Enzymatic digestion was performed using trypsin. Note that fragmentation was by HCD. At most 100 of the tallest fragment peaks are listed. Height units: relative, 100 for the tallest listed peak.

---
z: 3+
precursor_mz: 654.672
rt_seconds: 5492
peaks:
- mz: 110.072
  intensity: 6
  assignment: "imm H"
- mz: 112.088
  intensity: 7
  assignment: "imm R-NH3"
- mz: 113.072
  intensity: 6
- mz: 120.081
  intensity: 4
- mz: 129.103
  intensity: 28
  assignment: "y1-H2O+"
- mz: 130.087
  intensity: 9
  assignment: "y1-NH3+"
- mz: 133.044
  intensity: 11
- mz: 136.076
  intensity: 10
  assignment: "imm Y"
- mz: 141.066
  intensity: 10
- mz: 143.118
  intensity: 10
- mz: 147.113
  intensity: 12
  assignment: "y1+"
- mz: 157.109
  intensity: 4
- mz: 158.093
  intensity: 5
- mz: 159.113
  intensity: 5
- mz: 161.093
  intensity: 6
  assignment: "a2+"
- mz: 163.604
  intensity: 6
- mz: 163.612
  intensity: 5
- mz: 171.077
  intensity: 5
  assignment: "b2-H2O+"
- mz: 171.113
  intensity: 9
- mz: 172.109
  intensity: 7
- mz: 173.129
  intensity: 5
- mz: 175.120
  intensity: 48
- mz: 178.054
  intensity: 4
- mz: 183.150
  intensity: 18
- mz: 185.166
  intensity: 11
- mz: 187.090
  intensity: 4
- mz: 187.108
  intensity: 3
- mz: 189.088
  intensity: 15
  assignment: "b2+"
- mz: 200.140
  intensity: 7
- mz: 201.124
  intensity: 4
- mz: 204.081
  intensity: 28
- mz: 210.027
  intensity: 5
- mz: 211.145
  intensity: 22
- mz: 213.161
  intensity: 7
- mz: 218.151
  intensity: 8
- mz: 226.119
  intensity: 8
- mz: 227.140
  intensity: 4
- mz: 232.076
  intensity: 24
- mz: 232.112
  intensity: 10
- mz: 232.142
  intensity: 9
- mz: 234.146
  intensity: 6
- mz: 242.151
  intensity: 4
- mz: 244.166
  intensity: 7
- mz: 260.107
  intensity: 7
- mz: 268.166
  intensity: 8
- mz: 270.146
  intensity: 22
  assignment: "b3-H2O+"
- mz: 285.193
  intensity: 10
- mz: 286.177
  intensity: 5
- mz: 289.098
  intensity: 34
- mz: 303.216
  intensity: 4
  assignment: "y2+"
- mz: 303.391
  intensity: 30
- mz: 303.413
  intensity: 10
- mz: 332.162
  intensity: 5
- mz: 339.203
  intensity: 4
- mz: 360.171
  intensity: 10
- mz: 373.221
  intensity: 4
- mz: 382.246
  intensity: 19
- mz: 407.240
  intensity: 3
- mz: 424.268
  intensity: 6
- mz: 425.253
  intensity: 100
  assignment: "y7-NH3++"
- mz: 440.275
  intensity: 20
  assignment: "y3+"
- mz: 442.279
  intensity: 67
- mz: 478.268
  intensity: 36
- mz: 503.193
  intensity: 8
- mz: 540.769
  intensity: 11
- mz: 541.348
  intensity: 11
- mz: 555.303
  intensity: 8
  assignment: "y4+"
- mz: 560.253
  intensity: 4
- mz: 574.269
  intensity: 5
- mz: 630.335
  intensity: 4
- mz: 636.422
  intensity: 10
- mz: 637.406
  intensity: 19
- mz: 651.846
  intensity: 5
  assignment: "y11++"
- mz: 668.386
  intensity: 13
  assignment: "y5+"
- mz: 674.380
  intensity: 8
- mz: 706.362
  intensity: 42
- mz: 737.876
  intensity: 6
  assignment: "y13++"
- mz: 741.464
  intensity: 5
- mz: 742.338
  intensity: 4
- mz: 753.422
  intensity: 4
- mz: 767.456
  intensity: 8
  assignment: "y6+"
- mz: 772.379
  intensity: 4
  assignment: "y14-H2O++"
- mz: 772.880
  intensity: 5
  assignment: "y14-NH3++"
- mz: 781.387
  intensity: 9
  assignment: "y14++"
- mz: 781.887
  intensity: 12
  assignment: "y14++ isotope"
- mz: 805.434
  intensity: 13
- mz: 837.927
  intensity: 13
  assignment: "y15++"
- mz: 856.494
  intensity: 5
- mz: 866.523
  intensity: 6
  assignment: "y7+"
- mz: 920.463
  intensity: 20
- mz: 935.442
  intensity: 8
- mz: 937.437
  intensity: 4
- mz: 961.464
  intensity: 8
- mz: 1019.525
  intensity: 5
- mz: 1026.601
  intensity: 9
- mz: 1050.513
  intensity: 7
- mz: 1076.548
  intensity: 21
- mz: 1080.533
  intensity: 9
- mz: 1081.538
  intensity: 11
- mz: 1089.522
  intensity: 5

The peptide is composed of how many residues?
18 amino acid residues.

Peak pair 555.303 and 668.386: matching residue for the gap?
The difference is 113.083, which corresponds to leucine or isoleucine (L/I), residue mass 113.084.

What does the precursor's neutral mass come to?
Take the m/z, subtract 1.00728, multiply what remains by 3, and you get 1960.994 Da.

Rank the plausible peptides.
TSVLSGDSGYEVVLDHRK [99%]
Likely co-fragmented peptide: C[+57.0215]AGVDVPMPYAK [z=2] - y2+ 218.151, b2+ 232.076, b3+ 289.098, y4+ 478.268, b5+ 503.193, y6+ 706.362, y7+ 805.434, y8+ 920.463, y9+ 1019.525, y10+ 1076.548